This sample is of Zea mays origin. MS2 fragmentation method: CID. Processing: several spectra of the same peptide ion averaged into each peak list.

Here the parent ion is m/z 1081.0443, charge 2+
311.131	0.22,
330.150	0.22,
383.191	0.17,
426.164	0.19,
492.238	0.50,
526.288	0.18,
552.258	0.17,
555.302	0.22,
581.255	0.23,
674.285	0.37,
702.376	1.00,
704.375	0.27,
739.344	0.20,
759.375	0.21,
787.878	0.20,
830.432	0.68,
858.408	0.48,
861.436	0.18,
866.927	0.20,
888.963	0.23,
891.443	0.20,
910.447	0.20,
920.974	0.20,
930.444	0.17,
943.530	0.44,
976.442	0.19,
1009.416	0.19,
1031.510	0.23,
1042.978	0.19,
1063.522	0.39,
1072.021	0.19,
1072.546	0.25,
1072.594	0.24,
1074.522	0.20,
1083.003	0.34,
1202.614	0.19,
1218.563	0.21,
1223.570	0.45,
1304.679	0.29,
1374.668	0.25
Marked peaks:
- 492.24: y4
- 702.38: y6 +PI
- 830.43: y7 +Q
- 943.53: y8 +I
- 1202.61: y10 +C[Carbamidomethyl]V
- 1374.67: y12 +AT
- 1031.51: y20++
- 674.29: b8
- 858.41: b10 +LA
- 1218.56: b13 +TC[Carbamidomethyl]V
- 311.13: b4-NH3
- 1072.02: parent-H2O++
- 1072.55: parent-NH3++
Best candidate: VNGGASGMLATC[Carbamidomethyl]VIQPIDMVK
Certainty: 0.90
PTMs: carbamidomethylation on C12
Elemental formula: C91H157N25O29S3
Bond coverage: 9 of 20